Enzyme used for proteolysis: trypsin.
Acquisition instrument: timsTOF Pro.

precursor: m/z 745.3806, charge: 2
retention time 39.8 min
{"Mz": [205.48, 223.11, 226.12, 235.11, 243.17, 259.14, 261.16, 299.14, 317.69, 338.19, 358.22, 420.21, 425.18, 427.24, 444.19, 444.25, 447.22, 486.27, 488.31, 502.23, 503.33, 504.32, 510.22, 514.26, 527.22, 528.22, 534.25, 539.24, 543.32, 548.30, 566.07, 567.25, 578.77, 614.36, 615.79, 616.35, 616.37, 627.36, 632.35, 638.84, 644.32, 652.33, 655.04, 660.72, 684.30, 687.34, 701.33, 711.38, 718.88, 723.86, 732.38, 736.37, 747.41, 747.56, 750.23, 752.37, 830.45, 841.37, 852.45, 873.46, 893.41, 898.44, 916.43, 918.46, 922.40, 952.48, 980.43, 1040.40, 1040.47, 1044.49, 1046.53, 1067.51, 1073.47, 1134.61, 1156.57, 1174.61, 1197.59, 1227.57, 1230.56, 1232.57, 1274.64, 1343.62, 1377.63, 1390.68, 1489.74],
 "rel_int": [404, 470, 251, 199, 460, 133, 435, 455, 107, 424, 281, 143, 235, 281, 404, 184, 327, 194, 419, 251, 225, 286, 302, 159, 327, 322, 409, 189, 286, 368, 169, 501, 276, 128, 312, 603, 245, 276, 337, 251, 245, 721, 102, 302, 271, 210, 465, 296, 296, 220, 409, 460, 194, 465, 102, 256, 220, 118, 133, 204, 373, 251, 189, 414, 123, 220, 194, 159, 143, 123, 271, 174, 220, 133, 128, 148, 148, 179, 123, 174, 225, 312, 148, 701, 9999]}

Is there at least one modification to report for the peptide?
No, nothing to report.

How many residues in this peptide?
It has 12 residues.

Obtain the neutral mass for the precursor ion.
Take the m/z, subtract 1.00728, multiply what remains by 2, and you get 1488.747 Da.

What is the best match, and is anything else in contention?
VSKEQWDEVEIK
ID confidence: secure

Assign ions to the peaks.
mz,ion
243.17,y2-NH3
444.25,b4
488.31,y4
615.79,b10 2+
652.33,y10 2+
687.34,y11-NH3 2+
732.38,y6
736.37,prec-H2O 2+
918.46,y7
1046.53,y8
1230.56,b10
1343.62,b11
1390.68,y11
1489.74,prec